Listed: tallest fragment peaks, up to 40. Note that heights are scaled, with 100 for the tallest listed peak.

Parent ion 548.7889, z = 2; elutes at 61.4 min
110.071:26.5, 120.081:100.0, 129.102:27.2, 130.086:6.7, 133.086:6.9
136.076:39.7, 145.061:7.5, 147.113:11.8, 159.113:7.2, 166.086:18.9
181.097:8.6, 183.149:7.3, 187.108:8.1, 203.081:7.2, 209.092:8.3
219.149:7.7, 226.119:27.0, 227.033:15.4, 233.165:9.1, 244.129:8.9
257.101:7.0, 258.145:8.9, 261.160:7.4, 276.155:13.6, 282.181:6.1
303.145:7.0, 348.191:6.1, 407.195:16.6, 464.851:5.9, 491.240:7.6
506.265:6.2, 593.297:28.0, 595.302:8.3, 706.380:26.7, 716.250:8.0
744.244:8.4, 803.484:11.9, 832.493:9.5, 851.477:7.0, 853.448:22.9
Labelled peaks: imm. F = 120.081, y1-H2O = 129.102, y1-NH3 = 130.086, b2 = 145.061, y1 = 147.113, internal-SV-CO = 159.113, internal-SV = 187.108, b3-H2O = 226.119, internal-FL-CO = 233.165, b3 = 244.129, y2-H2O = 258.145, internal-FL = 261.160, y2 = 276.155, internal-FLS = 348.191, y3 = 407.195, y4 = 506.265, y5 = 593.297, y6 = 706.380, y7 = 853.448
Interpretation: GSVFLSVMEK
Probability: 99%
Modifications: none | Chemical formula: C49H81N11O15S | Calculated monoisotopic mass: 1095.5634 Da | Bond coverage: 8 of 9 | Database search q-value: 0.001 | Residues the ladder does not order: G1-S2

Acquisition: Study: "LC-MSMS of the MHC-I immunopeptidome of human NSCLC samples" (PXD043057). Taxon: Homo sapiens. Conditions of this sample: material: lung tumor tissue; clinical group: non-small cell lung carcinoma; extract: MHC class I immunoprecipitation (W6/32), eluted peptides. Protease treatment was omitted before the peptides were measured. MS/MS acquired on orbitrap.